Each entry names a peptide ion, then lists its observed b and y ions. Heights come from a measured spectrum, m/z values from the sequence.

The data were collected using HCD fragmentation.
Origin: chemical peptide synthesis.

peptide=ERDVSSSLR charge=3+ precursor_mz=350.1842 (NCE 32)
175.119=500 (y1), 188.121=10 (y3 2+), 201.093=30 (b3 2+), 286.151=90 (b2), 288.203=250 (y2)
375.235=529 (y3), 401.178=999 (b3), 462.267=669 (y4), 500.246=260 (b4), 549.299=240 (y5)
587.278=70 (b5)

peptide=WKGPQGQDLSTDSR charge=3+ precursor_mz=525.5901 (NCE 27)
175.119=40 (y1), 239.616=20 (y4 2+), 262.151=330 (y2), 283.132=50 (y5 2+), 299.161=30 (b5 2+)
315.182=80 (b2), 327.672=50 (b6 2+), 339.674=20 (y6 2+), 372.203=10 (b3), 377.178=100 (y3)
391.701=20 (b7 2+), 449.214=150 (b8 2+), 461.217=10 (y8 2+), 478.226=280 (y4), 505.756=40 (b9 2+)
549.272=20 (b10 2+), 565.258=999 (y5), 597.314=90 (b5), 602.284=30 (y11 2+), 630.794=150 (y12 2+)
654.336=30 (b6), 657.310=20 (b12 2+), 678.342=230 (y6), 694.842=190 (y13 2+), 782.394=30 (b7)
793.369=290 (y7), 897.421=180 (b8), 921.427=20 (y8), 978.449=70 (y9), 1010.505=30 (b9)

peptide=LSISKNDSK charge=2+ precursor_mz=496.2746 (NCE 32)
147.113=500 (y1), 201.123=460 (b2), 234.145=779 (y2), 339.674=90 (y6 2+), 349.172=50 (y3)
379.706=20 (b7 2+), 396.217=300 (y7 2+), 401.239=30 (b4), 439.733=569 (y8 2+), 463.215=220 (y4)
591.310=200 (y5), 678.342=999 (y6), 758.404=190 (b7), 791.426=440 (y7), 878.458=390 (y8)

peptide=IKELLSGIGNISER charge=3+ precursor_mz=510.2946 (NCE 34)
175.119=160 (y1), 242.186=40 (b2), 252.642=20 (y4 2+), 304.162=80 (y2), 371.229=100 (b3)
391.194=619 (y3), 484.313=80 (b4), 504.278=250 (y4), 597.397=40 (b5), 618.321=220 (y5)
675.342=999 (y6), 684.429=20 (b6), 741.451=260 (b7), 788.426=40 (y7), 845.448=70 (y8)
854.535=30 (b8), 911.556=20 (b9), 932.480=70 (y9), 1025.599=50 (b10)

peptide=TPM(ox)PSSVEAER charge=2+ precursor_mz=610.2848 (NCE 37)
175.119=130 (y1), 199.108=70 (b2), 304.162=20 (y2), 346.143=20 (b3), 375.199=100 (y3)
437.717=110 (y8 2+), 504.241=70 (y4), 511.235=30 (y9 2+), 559.761=30 (y10 2+), 603.310=50 (y5)
690.342=110 (y6), 777.374=160 (y7), 874.427=999 (y8), 1021.462=40 (y9)